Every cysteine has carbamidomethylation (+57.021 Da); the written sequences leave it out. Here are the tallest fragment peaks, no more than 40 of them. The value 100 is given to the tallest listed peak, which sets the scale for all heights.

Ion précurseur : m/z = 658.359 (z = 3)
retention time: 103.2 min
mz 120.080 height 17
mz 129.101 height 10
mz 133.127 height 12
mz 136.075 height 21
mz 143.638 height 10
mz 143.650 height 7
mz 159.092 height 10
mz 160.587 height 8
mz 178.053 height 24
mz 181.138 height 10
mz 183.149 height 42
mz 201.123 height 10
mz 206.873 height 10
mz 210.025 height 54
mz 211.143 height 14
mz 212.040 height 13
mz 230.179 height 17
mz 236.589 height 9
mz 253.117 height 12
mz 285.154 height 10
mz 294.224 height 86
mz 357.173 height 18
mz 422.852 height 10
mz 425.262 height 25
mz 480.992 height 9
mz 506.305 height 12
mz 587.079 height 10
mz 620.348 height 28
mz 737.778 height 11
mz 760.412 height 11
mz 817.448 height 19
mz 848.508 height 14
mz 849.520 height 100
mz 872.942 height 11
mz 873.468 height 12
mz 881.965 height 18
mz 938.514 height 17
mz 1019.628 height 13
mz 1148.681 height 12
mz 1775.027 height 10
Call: PLENLEEEGLPK[Label:2H(4)]NPDLR[Label:13C(6)] (almost certain)
Mods: a SILAC label on K12 and a heavy SILAC label on R17; Share of listed intensity explained: 58%; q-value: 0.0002; Neutral mass: 1972.055 Da
Labelled peaks:
mz,ion
181.138,y1
294.224,y2
506.305,y4
620.348,y5
849.520,y7
425.262,y7^2+
1019.628,y9
1148.681,y10
760.412,y13^2+
817.448,y14^2+
881.965,y15^2+
938.514,y16^2+
211.143,b2
872.942,y15-18^2+
873.468,y15-17^2+
183.149,a2
230.179,int. PK[Label:2H(4)]

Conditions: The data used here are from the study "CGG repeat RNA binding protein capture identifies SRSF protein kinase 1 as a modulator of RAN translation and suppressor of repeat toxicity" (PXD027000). The sample was taken from Homo sapiens. Experimental condition: strain: HEK293T; material: cells; extract: FLAG pull-down of PP7-tagged RNA. Digest: trypsin. The measurements used Orbitrap Fusion as the mass spectrometer and HCD for fragmentation.